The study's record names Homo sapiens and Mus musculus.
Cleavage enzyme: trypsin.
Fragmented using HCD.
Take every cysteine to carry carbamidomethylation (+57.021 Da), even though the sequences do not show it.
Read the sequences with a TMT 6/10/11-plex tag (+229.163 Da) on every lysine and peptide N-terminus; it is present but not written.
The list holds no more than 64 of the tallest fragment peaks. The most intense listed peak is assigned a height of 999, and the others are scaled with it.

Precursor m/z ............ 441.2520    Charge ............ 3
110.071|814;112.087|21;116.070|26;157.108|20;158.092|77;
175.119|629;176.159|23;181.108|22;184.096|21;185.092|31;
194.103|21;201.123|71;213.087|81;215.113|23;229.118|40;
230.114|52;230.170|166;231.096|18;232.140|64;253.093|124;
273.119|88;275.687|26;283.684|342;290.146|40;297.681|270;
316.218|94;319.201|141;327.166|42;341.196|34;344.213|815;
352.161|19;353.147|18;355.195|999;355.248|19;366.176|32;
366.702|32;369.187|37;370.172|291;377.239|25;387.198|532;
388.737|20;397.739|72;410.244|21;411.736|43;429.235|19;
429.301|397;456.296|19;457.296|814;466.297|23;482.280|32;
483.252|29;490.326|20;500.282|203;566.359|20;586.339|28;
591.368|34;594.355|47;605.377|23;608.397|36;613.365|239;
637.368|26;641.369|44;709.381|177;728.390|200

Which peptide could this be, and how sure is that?
NIHDIIPDR
ID confidence: 99%
Alternative assignments: n/a

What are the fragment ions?
110.071 [immonium H], 112.087 [immonium R-17], 157.108 [y1-18], 158.092 [y1-17], 175.119 [y1], 185.092 [internal-PD-28], 194.103 [y3^2], 201.123 [internal-DI-28], 213.087 [internal-PD], 229.118 [internal-DI], 230.170 [intact tag], 253.093 [internal-HD], 273.119 [y2-17], 290.146 [y2], 297.681 [b3^2], 316.218 [a1], 344.213 [b1], 355.195 [b4^2], 366.176 [internal-IHD], 369.187 [y3-18], 370.172 [y3-17], 387.198 [y3], 411.736 [b5^2], 429.301 [a2], 457.296 [b2], 483.252 [y4-17], 500.282 [y4], 566.359 [a3], 594.355 [b3], 613.365 [y5], 709.381 [b4], 728.390 [y6]

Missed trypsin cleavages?
No missed sites.

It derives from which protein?
Mineralization regulator ANKH (ANKH, Q9HCJ1, Homo sapiens), residues 215 to 223 (shared; other genes: 2).